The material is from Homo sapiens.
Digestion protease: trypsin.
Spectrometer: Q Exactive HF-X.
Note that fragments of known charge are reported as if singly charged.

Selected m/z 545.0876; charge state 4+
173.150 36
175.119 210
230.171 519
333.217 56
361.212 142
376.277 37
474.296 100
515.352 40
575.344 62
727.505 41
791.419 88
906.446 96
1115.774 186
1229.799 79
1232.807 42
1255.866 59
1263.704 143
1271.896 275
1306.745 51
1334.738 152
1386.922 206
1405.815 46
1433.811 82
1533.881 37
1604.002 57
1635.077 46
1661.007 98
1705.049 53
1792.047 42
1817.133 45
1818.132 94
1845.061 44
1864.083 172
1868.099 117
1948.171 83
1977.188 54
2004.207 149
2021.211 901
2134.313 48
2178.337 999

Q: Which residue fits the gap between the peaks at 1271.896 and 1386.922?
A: That is a gap of 115.026, so it matches aspartate (D) (residue mass 115.027).

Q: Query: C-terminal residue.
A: That is arginine (R).

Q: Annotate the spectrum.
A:
y1 +R: 175.119
y7: 1271.896
y8 +D: 1386.922
y12: 1817.133
b1 +(tmt)-M: 361.212
b2 +L: 474.296
b3 +T: 575.344
b5 +TD: 791.419
b6 +D: 906.446
b7 +K(tmt): 1263.704
b8 +A: 1334.738
b9 +V: 1433.811
y2-NH3: 515.352
y4-NH3: 727.505
a1: 333.217
a8: 1306.745
a9: 1405.815
intact tag: 230.171
y12 isotope: 1818.132

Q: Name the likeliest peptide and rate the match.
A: (tmt)-MLTTDDK(tmt)AVVLK(tmt)R [high]

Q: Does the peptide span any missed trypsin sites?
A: Cleavage did not occur after K7 and K12; the total is 2.